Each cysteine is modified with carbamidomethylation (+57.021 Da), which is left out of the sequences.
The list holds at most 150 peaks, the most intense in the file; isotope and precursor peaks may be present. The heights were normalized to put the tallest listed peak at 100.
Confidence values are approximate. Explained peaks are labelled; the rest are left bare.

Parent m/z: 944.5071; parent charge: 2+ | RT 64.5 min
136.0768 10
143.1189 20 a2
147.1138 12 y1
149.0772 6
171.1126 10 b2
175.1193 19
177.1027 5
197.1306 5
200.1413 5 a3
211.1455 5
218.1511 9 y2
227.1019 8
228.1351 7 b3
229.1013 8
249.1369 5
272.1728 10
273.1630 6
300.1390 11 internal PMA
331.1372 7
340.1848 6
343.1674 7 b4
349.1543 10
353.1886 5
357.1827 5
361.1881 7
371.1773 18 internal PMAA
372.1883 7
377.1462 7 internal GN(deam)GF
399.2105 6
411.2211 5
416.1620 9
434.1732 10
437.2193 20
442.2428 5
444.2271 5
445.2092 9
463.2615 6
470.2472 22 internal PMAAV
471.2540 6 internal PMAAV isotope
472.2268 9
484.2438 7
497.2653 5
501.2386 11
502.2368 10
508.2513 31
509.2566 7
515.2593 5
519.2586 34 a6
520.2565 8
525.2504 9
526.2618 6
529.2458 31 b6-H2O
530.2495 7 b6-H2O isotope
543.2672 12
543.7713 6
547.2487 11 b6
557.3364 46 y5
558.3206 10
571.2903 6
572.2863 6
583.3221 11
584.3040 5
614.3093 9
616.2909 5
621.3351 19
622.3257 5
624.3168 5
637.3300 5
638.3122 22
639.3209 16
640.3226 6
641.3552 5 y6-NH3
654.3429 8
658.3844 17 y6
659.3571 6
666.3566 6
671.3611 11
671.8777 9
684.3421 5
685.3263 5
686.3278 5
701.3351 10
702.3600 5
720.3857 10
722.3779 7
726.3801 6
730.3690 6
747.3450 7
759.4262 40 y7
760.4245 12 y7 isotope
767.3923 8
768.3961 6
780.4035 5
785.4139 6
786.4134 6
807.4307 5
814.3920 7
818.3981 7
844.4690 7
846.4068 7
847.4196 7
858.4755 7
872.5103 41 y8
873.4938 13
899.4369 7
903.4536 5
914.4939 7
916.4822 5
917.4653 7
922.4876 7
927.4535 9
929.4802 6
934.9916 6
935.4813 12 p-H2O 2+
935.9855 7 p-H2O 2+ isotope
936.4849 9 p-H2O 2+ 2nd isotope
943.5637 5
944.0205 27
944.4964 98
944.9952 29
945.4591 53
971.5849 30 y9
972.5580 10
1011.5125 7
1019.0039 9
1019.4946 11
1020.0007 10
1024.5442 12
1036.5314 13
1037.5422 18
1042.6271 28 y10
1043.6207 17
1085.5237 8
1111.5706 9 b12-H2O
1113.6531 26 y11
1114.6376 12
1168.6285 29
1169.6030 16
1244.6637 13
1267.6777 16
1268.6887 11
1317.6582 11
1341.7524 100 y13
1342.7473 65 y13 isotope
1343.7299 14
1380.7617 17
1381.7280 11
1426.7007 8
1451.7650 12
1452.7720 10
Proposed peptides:
  GIGN(deam)GFPMAAVITTPEIAK - 98%
Mods: deamidation on N4; Chemical formula: C85H138N20O26S; Error: +9.8 ppm; Cleavages seen: 13 of 18; Protein match: Alanine--glyoxylate aminotransferase 2, mitochondrial (AGXT2, Q9BYV1); Organism: Homo sapiens; Measured neutral mass: 1887.000 Da

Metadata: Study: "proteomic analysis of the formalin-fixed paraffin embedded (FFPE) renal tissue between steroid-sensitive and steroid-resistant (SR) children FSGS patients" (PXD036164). The specimen is from Homo sapiens. Experimental condition: material: kidney biopsy, formalin-fixed paraffin-embedded; clinical group: focal segmental glomerulosclerosis (children). Peptides were generated by digestion with trypsin. Fragmentation by HCD; spectra measured on Q Exactive HF.